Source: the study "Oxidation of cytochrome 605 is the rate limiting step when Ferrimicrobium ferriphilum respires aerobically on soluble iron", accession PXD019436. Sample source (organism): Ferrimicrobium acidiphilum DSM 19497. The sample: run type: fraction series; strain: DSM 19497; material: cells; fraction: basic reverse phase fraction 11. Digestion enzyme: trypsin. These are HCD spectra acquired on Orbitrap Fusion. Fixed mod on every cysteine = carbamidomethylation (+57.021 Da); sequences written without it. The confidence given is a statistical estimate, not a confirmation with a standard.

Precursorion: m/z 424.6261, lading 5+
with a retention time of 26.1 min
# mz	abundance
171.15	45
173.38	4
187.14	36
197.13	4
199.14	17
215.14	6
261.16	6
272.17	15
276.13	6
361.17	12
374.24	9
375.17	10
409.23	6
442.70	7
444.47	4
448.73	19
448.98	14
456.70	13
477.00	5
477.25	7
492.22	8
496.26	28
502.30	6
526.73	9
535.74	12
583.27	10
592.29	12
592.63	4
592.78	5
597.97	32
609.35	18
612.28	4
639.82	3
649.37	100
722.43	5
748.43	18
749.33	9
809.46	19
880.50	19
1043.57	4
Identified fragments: a2+ = 187.14, b2-H2O+ = 197.13, b2+ = 215.14, y2+ = 272.17, y3+ = 409.23, y4+ = 496.26, y15+++ = 597.97, y5+ = 609.35, int(PERDN) = 612.28, y6+ = 722.43, y7+ = 809.46, y8+ = 880.50, y9+ = 1043.57
Candidate sequences:
  LTLPERDNHYASLISHPR (prob. 0.99)
Precursor error: -1.4 ppm; Bond coverage: 10 of 17; Protein: fructose-bisphosphate aldolase (fda1, A0A0D8FXD3); Organism: Ferrimicrobium acidiphilum; Stretches of unproven order: L1-T2, P4-H9, P17-R18